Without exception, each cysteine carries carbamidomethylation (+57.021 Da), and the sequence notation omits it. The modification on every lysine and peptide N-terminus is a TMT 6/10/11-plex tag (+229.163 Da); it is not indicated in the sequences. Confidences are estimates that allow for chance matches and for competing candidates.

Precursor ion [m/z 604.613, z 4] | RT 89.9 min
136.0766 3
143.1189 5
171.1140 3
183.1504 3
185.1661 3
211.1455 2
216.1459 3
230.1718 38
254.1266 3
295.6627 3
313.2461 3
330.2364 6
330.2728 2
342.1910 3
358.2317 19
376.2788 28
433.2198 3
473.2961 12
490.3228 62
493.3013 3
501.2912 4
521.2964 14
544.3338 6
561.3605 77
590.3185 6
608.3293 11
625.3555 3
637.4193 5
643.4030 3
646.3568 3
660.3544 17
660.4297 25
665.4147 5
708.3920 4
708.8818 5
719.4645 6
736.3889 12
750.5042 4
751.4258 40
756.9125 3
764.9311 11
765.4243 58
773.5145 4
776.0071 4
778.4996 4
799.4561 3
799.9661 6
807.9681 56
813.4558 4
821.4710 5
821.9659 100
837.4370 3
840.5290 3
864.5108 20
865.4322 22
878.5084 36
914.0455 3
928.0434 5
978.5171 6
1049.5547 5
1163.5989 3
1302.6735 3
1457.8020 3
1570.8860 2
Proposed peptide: QYSQELANRPILIVANK
Estimated confidence: confident, 99%
Modified residues: only the fixed ones
Chemical formula: C103[13C]8H185N27[15N]2O30
Matched intensity: 76%
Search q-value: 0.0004
Source protein: GTPase Obg (obg, B8FUR9)
Protein positions: 267-283
Precursor neutral mass: 2414.423 Da
Labelled peaks:
- 376.2788: y1
- 490.3228: y2
- 561.3605: y3
- 660.4297: y4
- 773.5145: y5
- 719.4645: y11²⁺
- 776.0071: y12²⁺
- 840.5290: y13²⁺
- 358.2317: b1
- 521.2964: b2
- 608.3293: b3
- 736.3889: b4
- 865.4322: b5
- 978.5171: b6
- 1049.5547: b7
- 1163.5989: b8
- 660.3544: b9²⁺
- 708.8818: b10²⁺
- 765.4243: b11²⁺
- 821.9659: b12²⁺
- 878.5084: b13²⁺
- 928.0434: b14²⁺
- 473.2961: y2-NH3
- 544.3338: y3-NH3
- 643.4030: y4-NH3
- 590.3185: b3-H2O
- 1302.6735: b9-NH3
- 756.9125: b11-NH3²⁺
- 813.4558: b12-NH3²⁺
- 330.2364: a1
- 493.3013: a2
- 708.3920: a4
- 837.4370: a5
- 143.1189: int(VA-CO)
- 171.1140: int(VA)
- 183.1504: int(PI-CO)
- 211.1455: int(PI)
- 342.1910: int(ANR)
- 136.0766: Y immonium
- 230.1718: cleaved tag

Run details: Sampled organism(s): Desulfitobacterium hafniense DCB-2. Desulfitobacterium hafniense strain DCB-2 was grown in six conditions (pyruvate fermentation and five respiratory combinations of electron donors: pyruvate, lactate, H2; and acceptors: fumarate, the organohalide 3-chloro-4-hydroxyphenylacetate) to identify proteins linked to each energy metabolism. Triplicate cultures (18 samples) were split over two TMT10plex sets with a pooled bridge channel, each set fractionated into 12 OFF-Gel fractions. Conditions of this sample: strain: DCB-2; material: cells; extract: OFF-Gel peptide fraction; fraction: 12. The protein sample was treated with trypsin for digestion. Spectra were recorded on Orbitrap Fusion Lumos using HCD fragmentation.